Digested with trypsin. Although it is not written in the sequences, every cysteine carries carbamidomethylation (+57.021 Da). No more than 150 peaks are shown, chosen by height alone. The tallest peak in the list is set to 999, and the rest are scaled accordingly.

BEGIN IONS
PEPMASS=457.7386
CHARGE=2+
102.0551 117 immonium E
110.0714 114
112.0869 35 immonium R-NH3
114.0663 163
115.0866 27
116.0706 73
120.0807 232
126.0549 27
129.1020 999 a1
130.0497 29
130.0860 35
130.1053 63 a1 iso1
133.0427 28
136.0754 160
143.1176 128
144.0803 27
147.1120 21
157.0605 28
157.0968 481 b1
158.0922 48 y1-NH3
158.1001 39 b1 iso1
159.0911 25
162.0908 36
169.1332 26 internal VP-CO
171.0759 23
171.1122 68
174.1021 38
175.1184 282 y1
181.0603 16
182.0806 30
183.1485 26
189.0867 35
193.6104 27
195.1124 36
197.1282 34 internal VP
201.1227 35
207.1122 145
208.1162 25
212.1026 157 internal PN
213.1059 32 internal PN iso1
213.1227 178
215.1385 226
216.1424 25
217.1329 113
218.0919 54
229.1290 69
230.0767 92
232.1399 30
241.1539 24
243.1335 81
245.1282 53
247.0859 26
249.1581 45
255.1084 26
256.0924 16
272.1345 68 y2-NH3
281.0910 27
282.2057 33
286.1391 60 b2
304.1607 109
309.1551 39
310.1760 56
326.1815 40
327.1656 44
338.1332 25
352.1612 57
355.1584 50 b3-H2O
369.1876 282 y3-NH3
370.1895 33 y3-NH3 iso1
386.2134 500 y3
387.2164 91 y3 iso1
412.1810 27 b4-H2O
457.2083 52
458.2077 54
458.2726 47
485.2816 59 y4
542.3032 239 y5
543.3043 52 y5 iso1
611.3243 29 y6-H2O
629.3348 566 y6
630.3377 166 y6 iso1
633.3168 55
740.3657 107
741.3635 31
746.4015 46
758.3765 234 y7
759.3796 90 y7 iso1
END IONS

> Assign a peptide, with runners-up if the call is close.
{"[+43.0058]-LESGVPNR": "90%"}

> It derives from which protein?
Ig-like domain-containing protein (A0ABK0LRV3), residues 73 to 80; number of other genes with the same peptide: 4.

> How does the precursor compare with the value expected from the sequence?
Error +1.0 ppm vs. calculated m/z 457.7381.